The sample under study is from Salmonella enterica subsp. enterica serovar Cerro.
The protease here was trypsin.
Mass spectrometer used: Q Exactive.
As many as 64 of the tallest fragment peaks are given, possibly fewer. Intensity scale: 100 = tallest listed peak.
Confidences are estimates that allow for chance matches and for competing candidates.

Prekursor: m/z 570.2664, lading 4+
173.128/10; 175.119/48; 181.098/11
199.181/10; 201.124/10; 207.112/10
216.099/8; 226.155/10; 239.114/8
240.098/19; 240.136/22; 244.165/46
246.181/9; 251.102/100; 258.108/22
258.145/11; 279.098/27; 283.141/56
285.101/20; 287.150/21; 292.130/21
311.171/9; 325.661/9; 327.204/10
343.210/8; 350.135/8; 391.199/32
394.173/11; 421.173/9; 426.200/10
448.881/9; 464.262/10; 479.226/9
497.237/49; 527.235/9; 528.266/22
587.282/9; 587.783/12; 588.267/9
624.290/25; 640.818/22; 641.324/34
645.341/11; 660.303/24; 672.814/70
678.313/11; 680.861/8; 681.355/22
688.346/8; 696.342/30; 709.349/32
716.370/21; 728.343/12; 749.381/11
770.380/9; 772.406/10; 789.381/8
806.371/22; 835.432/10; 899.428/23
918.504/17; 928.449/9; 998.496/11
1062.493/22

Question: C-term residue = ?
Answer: Lysine, i.e. K.

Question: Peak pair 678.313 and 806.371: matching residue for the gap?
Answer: The gap comes to 128.058. The residue that fits is glutamine (Q), residue mass 128.059.

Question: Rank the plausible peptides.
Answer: EKGEAYQQPGQYEEIHM[Oxidation]PK, confident, 99%

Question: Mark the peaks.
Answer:
  244.165 y(2)
  391.199 y(3)
  528.266 y(4)
  770.380 y(6)
  899.428 y(7)
  1062.493 y(8)
  624.290 y(10)++
  672.814 y(11)++
  448.881 y(11)+++
  258.145 b(2)
  678.313 b(6)
  806.371 b(7)
  226.155 y(2)-H2O
  327.204 y(3)-CH4SO
  464.262 y(4)-CH4SO
  835.432 y(7)-CH4SO
  998.496 y(8)-CH4SO
  640.818 y(11)-CH4SO++
  728.343 y(12)-NH3++
  240.136 b(2)-H2O
  426.200 b(4)-H2O
  497.237 b(5)-H2O
  660.303 b(6)-H2O
  240.098 internal-GEA-H2O
  258.108 internal-GEA
  283.141 internal-QPG
  421.173 internal-QYE
  641.324 y(11)-CH4SO++ M+1

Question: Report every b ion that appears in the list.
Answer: b2, b6 and b7.

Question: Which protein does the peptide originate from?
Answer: Cytochrome bo(3) ubiquinol oxidase subunit 1 (A6E75_06655, A0A2T9Q8K2), residues 569 to 587; number of other genes with the same peptide: 1.